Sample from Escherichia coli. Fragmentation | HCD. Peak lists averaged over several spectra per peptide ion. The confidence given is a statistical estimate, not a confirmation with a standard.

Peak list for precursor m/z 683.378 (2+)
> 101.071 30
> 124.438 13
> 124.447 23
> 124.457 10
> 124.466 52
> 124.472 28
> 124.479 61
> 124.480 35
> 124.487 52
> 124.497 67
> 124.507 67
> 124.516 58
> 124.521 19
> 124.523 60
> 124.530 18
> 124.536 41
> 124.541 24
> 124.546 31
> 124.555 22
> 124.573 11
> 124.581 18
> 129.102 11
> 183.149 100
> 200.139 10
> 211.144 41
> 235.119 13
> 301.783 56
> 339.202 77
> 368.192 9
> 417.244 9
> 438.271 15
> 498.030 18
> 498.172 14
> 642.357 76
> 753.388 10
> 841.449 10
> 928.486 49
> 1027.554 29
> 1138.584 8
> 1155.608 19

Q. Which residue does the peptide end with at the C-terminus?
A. That is lysine (K).

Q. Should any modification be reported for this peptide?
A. Modifications to report: none.

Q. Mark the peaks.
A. 417.244: y4+, 642.357: y6+, 841.449: y8+, 928.486: y9+, 1027.554: y10+, 1155.608: y11+, 211.144: b2+, 339.202: b3+, 438.271: b4+, 129.102: y1-H2O+, 753.388: y7-NH3+, 1138.584: y11-NH3+, 183.149: a2+, 368.192: PQAA internal, 101.071: immonium Q

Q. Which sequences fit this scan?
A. PIQVSAQPQAAQK (very strong, 99%)

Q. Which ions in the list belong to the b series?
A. b2, b3 and b4.

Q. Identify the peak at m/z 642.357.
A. At m/z 642.357 the ion is y6+, which denotes the last 6 residues (PQAAQK), charge 1+.

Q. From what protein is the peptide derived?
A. NAD(P) transhydrogenase subunit alpha (pntA, P07001), residues 372 to 384.